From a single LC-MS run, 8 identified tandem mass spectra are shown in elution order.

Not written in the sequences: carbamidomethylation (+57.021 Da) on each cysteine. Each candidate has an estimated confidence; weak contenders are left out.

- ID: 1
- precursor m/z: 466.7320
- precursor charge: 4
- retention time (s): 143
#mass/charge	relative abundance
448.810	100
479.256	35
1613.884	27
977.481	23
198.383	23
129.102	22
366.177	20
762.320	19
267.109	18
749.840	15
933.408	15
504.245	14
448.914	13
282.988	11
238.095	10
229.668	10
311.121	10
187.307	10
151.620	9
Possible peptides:
1. HEVIVNGHSKEEEAER selected as M+1 - 0.90
PTMs: none
Monoisotopic mass: 1861.8919 Da
Share of listed intensity explained: 26%
Bond coverage: 5 of 15
Source protein: Alpha/beta hydrolase fold-3 domain-containing protein (SMACR_03885, A0A8S8ZKD8)
Protein positions: 871-886
Peaks accounted for: 267.109 b2; 366.177 b3; 479.256 b4; 504.245 y4; 762.320 y6

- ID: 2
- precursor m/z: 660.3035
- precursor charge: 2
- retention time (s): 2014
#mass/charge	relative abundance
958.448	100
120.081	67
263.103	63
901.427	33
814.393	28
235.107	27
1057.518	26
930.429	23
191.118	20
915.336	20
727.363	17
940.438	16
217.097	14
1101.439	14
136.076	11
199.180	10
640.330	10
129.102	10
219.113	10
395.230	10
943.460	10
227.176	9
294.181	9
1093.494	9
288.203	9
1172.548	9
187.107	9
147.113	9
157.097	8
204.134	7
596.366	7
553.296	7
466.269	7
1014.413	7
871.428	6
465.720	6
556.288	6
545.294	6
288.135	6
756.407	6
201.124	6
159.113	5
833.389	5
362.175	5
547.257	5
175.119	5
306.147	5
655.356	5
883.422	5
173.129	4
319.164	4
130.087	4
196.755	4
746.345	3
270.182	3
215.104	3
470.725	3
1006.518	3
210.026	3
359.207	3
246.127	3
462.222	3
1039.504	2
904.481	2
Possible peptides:
1. FDVGSSSSSATFK - 0.90
PTMs: none
Monoisotopic mass: 1318.6041 Da
Share of listed intensity explained: 63%
Bond coverage: 12 of 12
Source protein: non-reducing end alpha-L-arabinofuranosidase (SMACR_08931, A0A8S8ZM34)
Protein positions: 416-428
Peaks accounted for: 120.081 immonium F; 129.102 y1-18; 130.087 y1-17; 147.113 y1; 157.097 internal VG; 187.107 internal DV-28; 215.104 internal DV; 235.107 a2; 263.103 b2; 294.181 y2; 362.175 b3; 395.230 y3; 466.269 y4; 470.725 y10-18^2; 553.296 y5; 640.330 y6; 727.363 y7; 814.393 y8; 883.422 y9-18; 901.427 y9; 940.438 y10-18; 958.448 y10; 1039.504 y11-18; 1057.518 y11; 1172.548 y12

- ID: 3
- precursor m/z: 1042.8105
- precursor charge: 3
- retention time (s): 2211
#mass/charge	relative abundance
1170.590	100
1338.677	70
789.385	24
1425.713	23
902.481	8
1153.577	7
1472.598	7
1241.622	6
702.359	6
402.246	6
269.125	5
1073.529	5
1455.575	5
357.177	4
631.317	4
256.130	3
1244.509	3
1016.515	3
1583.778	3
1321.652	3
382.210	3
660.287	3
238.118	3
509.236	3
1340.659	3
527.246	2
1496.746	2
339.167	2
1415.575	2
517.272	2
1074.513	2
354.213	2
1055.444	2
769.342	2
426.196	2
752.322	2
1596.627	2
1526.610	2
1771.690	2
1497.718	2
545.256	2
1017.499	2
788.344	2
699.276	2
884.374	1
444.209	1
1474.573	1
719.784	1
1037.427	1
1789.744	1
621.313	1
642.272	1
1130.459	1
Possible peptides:
1. PSATSTN[Deamidated]GANGNGNGNGASASPAPGNLSANDNIR - 0.95
PTMs: deamidation on N7
Monoisotopic mass: 3125.3994 Da
Share of listed intensity explained: 93%
Bond coverage: 24 of 33
Source protein: ATP citrate synthase (acl1, A0A8S8ZNB4)
Protein positions: 2-35
Peaks accounted for: 238.118 b3-18; 256.130 b3; 269.125 internal PGN; 339.167 b4-18; 357.177 b4; 382.210 internal PGNL; 402.246 y3; 426.196 b5-18; 444.209 b5; 517.272 y4; 527.246 b6-18; 545.256 b6; 621.313 y12^2; 631.317 y5; 642.272 b7-18; 660.287 b7; 702.359 y6; 788.344 b9; 789.385 y7; 884.374 b10-18; 902.481 y8; 1016.515 y9; 1055.444 b12-18; 1073.529 y10; 1130.459 b13; 1153.577 y11-17; 1170.590 y11; 1241.622 y12; 1244.509 b14; 1321.652 y13-17; 1338.677 y13; 1415.575 b16; 1425.713 y14; 1455.575 b17-17; 1472.598 b17; 1496.746 y15; 1526.610 b18-17; 1583.778 y16; 1771.690 b21-17

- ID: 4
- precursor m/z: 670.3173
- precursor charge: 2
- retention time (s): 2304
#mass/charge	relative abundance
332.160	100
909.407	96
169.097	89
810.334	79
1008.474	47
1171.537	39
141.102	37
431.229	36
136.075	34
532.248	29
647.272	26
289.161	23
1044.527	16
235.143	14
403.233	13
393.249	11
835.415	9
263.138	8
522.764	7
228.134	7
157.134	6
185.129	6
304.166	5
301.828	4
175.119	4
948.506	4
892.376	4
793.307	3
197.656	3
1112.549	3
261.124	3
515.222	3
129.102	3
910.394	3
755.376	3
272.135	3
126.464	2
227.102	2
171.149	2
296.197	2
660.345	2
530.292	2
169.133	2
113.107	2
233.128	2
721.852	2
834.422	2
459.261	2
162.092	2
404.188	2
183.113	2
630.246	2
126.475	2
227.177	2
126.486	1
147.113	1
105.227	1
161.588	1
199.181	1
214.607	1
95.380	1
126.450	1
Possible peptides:
1. [Delta:H(2)C(2)]-AAYVVYDQDNR - 0.85
PTMs: an acetaldehyde adduct on the N-terminus
Monoisotopic mass: 1338.6204 Da
Share of listed intensity explained: 84%
Bond coverage: 9 of 10
Source protein: Peptidase A1 domain-containing protein (SMACR_03889, A0A8S8ZQ20)
Protein positions: 386-396
Peaks accounted for: 136.075 immonium Y; 141.102 a2; 169.097 b2; 175.119 y1; 235.143 internal YV-28; 263.138 internal YV; 272.135 y2-17; 289.161 y2; 304.166 a3; 332.160 b3; 403.233 a4; 404.188 y3; 431.229 b4; 515.222 y4-17; 530.292 b5; 532.248 y4; 630.246 y5-17; 647.272 y5; 793.307 y6-17; 810.334 y6; 892.376 y7-17; 909.407 y7; 1008.474 y8; 1171.537 y9

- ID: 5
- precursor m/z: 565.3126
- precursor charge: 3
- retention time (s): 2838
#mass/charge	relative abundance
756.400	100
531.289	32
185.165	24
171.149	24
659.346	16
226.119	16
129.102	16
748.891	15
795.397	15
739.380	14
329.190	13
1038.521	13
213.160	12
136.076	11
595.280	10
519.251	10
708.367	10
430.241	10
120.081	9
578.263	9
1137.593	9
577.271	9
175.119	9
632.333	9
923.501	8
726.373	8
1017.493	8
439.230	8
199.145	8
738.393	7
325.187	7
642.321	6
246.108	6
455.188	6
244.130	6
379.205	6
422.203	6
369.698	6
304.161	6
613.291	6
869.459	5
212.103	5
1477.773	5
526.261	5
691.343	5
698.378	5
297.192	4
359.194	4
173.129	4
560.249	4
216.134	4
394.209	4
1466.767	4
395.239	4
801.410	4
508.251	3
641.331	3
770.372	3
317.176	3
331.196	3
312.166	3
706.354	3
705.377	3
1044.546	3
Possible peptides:
1. IVPGGLNSSLPQTTPGR - 0.90
PTMs: none
Monoisotopic mass: 1692.9159 Da
Share of listed intensity explained: 48%
Bond coverage: 7 of 16
Source protein: RanBD1 domain-containing protein (SMACR_06564, A0A8S8ZUH4)
Protein positions: 182-198
Peaks accounted for: 175.119 y1; 185.165 a2; 212.103 internal PGG; 213.160 b2; 226.119 internal PQ; 312.166 y3-17; 325.187 internal PGGL; 329.190 y3; 369.698 y7-18^2; 430.241 y4; 439.230 internal PGGLN; 526.261 internal PGGLNS; 531.289 y5; 641.331 y6-18; 642.321 y6-17; 659.346 y6; 738.393 y7-18; 739.380 y7-17; 756.400 y7

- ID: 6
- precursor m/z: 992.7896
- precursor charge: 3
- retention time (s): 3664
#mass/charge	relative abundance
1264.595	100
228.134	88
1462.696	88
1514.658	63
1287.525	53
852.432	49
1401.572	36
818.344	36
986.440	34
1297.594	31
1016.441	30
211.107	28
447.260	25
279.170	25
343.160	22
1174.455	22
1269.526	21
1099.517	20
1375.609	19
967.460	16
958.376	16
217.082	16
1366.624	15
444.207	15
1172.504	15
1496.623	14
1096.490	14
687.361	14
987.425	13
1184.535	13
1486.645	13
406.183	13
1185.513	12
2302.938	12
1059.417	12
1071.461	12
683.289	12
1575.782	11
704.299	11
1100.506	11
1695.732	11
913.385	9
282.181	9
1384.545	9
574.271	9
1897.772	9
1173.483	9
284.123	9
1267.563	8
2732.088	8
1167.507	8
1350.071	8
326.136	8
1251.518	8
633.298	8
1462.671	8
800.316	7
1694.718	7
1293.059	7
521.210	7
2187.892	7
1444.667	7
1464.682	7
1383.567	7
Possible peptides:
1. NLDTGTTETDHSELPTPAEDGPHNPALF - 0.90
PTMs: none
Monoisotopic mass: 2975.3421 Da
Share of listed intensity explained: 53%
Bond coverage: 12 of 27
Source protein: AMP-activated protein kinase glycogen-binding domain-containing protein (SMACR_07073, A0A8S8ZLW7)
Protein positions: 1019-1046
Peaks accounted for: 211.107 b2-17; 217.082 internal DT; 228.134 b2; 279.170 y2; 282.181 internal PAL; 326.136 b3-17; 343.160 b3; 406.183 internal GPHN; 444.207 b4; 447.260 y4; 852.432 y8; 967.460 y9; 1096.490 y10; 1185.513 b11; 1264.595 y12; 1383.567 b13-18; 1384.545 b13-17; 1401.572 b13; 1444.667 y14-18; 1462.696 y14; 1514.658 b14; 1575.782 y15; 1695.732 b16-17

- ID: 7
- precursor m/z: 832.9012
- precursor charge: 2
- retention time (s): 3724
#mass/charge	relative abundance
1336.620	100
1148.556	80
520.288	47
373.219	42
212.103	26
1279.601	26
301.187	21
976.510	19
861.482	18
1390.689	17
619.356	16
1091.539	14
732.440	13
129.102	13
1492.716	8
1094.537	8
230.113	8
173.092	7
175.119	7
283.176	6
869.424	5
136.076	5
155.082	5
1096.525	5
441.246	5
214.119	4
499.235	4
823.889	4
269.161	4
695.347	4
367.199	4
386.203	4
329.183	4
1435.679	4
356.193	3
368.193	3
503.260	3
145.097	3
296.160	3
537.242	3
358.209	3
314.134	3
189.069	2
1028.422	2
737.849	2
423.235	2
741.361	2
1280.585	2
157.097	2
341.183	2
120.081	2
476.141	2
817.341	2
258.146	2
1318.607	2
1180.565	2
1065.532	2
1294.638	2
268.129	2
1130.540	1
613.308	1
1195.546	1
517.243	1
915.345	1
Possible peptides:
1. ATGVGMGDDELVFPTR - 0.99
PTMs: none
Monoisotopic mass: 1663.7876 Da
Share of listed intensity explained: 85%
Bond coverage: 13 of 15
Source protein: FAD dependent oxidoreductase domain-containing protein (SMACR_02862, A0A8S8ZS38)
Protein positions: 229-244
Peaks accounted for: 120.081 immonium F; 129.102 internal GV-28; 145.097 a2; 155.082 b2-18; 157.097 internal GV; 173.092 b2; 175.119 y1; 189.069 internal GM; 212.103 b3-18; 214.119 internal GVG; 230.113 b3; 258.146 internal TGV; 301.187 a4; 329.183 b4; 356.193 y3-17; 358.209 a5; 368.193 b5-18; 373.219 y3; 386.203 b5; 499.235 b6-18; 503.260 y4-17; 517.243 b6; 520.288 y4; 619.356 y5; 732.440 y6; 737.849 y14-18^2; 823.889 prec-18^2; 861.482 y7; 915.345 b10-18; 976.510 y8; 1091.539 y9; 1130.540 y10-18; 1148.556 y10; 1279.601 y11; 1318.607 y12-18; 1336.620 y12; 1435.679 y13; 1492.716 y14

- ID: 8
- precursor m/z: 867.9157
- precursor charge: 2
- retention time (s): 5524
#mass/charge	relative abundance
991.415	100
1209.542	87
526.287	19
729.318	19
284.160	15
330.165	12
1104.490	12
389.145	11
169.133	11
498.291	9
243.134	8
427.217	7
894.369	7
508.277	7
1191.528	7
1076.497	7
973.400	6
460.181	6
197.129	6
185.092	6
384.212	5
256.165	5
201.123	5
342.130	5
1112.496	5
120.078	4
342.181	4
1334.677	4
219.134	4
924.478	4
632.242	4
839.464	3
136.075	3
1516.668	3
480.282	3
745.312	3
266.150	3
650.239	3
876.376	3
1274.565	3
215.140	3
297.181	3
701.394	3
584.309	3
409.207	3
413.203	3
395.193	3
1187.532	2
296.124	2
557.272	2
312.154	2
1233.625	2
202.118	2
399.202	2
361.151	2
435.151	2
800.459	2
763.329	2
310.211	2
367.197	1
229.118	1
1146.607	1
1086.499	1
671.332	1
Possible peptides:
1. LESPVPPFGGTGDFDIS - 0.90
PTMs: none
Monoisotopic mass: 1733.8148 Da
Share of listed intensity explained: 44%
Bond coverage: 7 of 16
Source protein: Dipeptidyl-peptidase V (SMACR_04565, A0A8S9A5Q7)
Protein positions: 242-258
Peaks accounted for: 120.078 immonium F; 201.123 y2-18; 215.140 a2; 219.134 y2; 243.134 b2; 266.150 internal SPV-18; 284.160 internal SPV; 312.154 b3-18; 330.165 b3; 342.181 internal PPF; 399.202 internal PPFG; 409.207 b4-18; 413.203 internal ESPV; 427.217 b4; 435.151 internal GDFD; 498.291 a5; 508.277 b5-18; 526.287 b5; 557.272 internal PPFGGT; 924.478 b9; 1112.496 y11; 1191.528 y12-18; 1209.542 y12

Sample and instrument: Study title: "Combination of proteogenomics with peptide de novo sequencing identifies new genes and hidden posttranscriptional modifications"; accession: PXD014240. Taxonomy: Sordaria macrospora. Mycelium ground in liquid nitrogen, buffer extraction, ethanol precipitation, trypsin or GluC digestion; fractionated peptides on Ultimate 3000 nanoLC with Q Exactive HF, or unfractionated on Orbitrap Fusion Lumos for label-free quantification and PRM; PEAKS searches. Conditions of this sample: strain: R19027 (wild type); genotype: wild type; genome: PRJNA391581; material: mycelium; time: 7 days; medium: BMM liquid medium; method: trypsin digestion, pH 8. The sample was digested using trypsin.